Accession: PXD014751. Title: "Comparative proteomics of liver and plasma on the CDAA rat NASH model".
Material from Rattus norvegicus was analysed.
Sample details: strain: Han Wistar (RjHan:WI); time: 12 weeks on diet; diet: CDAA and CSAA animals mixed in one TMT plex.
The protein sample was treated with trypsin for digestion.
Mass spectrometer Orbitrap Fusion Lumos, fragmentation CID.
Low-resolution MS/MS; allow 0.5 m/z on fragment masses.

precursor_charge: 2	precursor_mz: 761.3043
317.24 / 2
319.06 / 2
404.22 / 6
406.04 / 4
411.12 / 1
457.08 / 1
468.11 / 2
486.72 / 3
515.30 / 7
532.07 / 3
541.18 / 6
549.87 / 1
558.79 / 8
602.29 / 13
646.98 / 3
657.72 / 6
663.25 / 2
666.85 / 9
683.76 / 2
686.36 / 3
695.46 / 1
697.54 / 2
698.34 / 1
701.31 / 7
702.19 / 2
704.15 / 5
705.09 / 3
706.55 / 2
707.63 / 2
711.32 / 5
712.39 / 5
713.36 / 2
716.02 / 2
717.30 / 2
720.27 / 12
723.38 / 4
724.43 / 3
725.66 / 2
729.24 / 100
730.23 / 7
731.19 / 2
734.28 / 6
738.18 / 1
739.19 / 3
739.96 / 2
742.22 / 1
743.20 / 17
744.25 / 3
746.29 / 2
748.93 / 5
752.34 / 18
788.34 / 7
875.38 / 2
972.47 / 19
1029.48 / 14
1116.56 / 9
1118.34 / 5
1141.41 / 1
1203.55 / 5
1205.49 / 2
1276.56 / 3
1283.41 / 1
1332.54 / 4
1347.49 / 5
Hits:
- (ac)-M(ox)ESSGPSSC(cam)HSAAR - 99%
Modified residues: acetylation on the N-terminus, oxidation on M1 and carbamidomethylation on C9; Theoretical neutral mass: 1520.5984 Da; Error: -2.9 ppm; Cleavages seen: 13 of 13; Source protein: Aminopeptidase B (Rnpep, O09175); Position in protein: 1-14; Organism: Rattus norvegicus; Order not fixed by the main ion series: none
Identified fragments:
972.47	y(9)
752.34	p-18(2+)
1029.48	y(10)
602.29	y(12)(2+)
666.85	y(13)(2+)
1116.56	y(11)
558.79	y(11)(2+)
788.34	y(7)
701.31	y(6)
515.30	y(10)(2+)
404.22	y(4)
541.18	y(5)
734.28	b(7)
1203.55	y(12)
1118.34	b(10)
1347.49	b(13)
1332.54	y(13)
406.04	b(3)
486.72	y(9)(2+)
1276.56	b(12)
532.07	b(5)-18
875.38	y(8)
1205.49	b(11)
319.06	b(2)
317.24	y(3)
702.19	y(6) M+1